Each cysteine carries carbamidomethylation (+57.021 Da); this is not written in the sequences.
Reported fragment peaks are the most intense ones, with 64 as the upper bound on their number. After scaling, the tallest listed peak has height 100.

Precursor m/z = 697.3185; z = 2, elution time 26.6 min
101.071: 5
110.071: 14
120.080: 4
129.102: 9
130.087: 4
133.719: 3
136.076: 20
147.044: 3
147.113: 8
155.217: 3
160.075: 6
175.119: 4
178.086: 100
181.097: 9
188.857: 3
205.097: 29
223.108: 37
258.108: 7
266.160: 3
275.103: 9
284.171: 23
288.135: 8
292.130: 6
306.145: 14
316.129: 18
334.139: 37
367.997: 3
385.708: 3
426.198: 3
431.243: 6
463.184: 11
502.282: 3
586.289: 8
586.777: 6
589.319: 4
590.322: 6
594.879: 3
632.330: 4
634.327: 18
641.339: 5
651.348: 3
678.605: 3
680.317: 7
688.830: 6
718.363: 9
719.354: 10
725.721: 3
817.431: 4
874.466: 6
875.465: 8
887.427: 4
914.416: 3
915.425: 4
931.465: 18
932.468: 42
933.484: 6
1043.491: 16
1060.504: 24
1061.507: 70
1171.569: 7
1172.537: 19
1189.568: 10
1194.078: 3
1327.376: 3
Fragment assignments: 147.113 is y1 | 284.171 is y2 | 431.243 is y3 | 502.282 is y4 | 589.319 is y5 | 718.363 is y6 | 817.431 is y7 | 931.465 is y9 | 1060.504 is y10 | 334.139 is b2 | 463.184 is b3 | 129.102 is y1-H2O | 130.087 is y1-NH3 | 266.160 is y2-H2O | 1043.491 is y10-NH3 | 316.129 is b2-H2O | 178.086 is a1 | 306.145 is a2 | 258.108 is internal-QE | 101.071 is imm Q | 110.071 is imm H | 120.080 is imm F | 136.076 is imm Y
Shortlist: {"(ac)-YQEGGVESAFHK": 0.99}
Calculated mass: 1392.6310 Da; Bonds covered: 9 of 11; Taxon: Homo sapiens; Observed mass: 1392.622 Da; Stretches of unproven order: Y1-Q2

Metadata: The sample was obtained from Homo sapiens. Protease used: trypsin. Tandem mass spectra were obtained by HCD.